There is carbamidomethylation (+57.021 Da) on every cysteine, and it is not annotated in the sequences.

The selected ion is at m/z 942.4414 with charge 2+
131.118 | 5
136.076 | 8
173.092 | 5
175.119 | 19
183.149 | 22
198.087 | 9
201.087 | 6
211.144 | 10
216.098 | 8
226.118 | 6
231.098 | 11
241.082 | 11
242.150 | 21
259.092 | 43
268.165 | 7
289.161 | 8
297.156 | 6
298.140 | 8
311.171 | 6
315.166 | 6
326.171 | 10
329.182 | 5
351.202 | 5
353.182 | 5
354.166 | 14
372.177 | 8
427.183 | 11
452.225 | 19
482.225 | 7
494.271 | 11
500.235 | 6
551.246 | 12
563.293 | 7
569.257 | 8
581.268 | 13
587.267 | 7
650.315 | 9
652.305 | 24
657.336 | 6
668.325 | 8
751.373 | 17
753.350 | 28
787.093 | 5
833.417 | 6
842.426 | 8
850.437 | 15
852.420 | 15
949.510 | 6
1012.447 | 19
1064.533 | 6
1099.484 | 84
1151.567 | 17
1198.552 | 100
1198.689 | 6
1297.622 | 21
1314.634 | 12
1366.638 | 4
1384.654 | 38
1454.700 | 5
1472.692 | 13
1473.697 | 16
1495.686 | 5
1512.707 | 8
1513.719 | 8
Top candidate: EEIQSVVSCVTAEYNR [99%]
Mods: only the fixed ones | Formula: C78H126N22O30S | Calculated monoisotopic mass: 1882.8731 Da | Precursor error: -2.6 ppm | Bonds covered: 14 of 15 | Order not shown by the fragments: none
Peaks accounted for:
131.118 | 5 (?)
136.076 | 8 (immonium Y)
173.092 | 5 (internal TA)
175.119 | 19 (y1)
183.149 | 22 (?)
198.087 | 9 (internal QS-H2O)
201.087 | 6 (?)
211.144 | 10 (?)
216.098 | 8 (internal QS)
226.118 | 6 (?)
231.098 | 11 (a2)
241.082 | 11 (b2-H2O)
242.150 | 21 (internal IQ)
259.092 | 43 (b2)
268.165 | 7 (?)
289.161 | 8 (y2)
297.156 | 6 (internal QSV-H2O)
298.140 | 8 (?)
311.171 | 6 (internal IQS-H2O)
315.166 | 6 (internal QSV)
326.171 | 10 (?)
329.182 | 5 (internal IQS)
351.202 | 5 (?)
353.182 | 5 (?)
354.166 | 14 (b3-H2O)
372.177 | 8 (b3)
427.183 | 11 (?)
452.225 | 19 (y3)
482.225 | 7 (b4-H2O)
494.271 | 11 (?)
500.235 | 6 (b4)
551.246 | 12 (?)
563.293 | 7 (?)
569.257 | 8 (b5-H2O)
581.268 | 13 (y4)
587.267 | 7 (b5)
650.315 | 9 (?)
652.305 | 24 (y5)
657.336 | 6 (?)
668.325 | 8 (b6-H2O)
751.373 | 17 (?)
753.350 | 28 (y6)
787.093 | 5 (?)
833.417 | 6 (?)
842.426 | 8 (?)
850.437 | 15 (?)
852.420 | 15 (y7)
949.510 | 6 (?)
1012.447 | 19 (y8)
1064.533 | 6 (?)
1099.484 | 84 (y9)
1151.567 | 17 (?)
1198.552 | 100 (y10)
1198.689 | 6 (?)
1297.622 | 21 (y11)
1314.634 | 12 (?)
1366.638 | 4 (y12-H2O)
1384.654 | 38 (y12)
1454.700 | 5 (?)
1472.692 | 13 (?)
1473.697 | 16 (?)
1495.686 | 5 (y13-NH3)
1512.707 | 8 (y13)
1513.719 | 8 (y13+i)
Another precursor seems to contribute: AEPLGTYSDVVVGGTFDR, 2+, precursor 941.96. Ions: b2 = 201.087 | b3 = 298.140 | y7 = 751.373 | y8 = 850.437 | y9 = 949.510 | y10 = 1064.533 | y11 = 1151.567 | y12 = 1314.634 | y14 = 1472.692

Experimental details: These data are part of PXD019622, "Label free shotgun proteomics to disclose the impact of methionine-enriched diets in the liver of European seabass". The specimen is from Dicentrarchus labrax. Recorded for this sample: material: liver; time: 85 days of feeding. Digestion of the proteins employed trypsin. Tandem mass spectra were obtained on Q Exactive.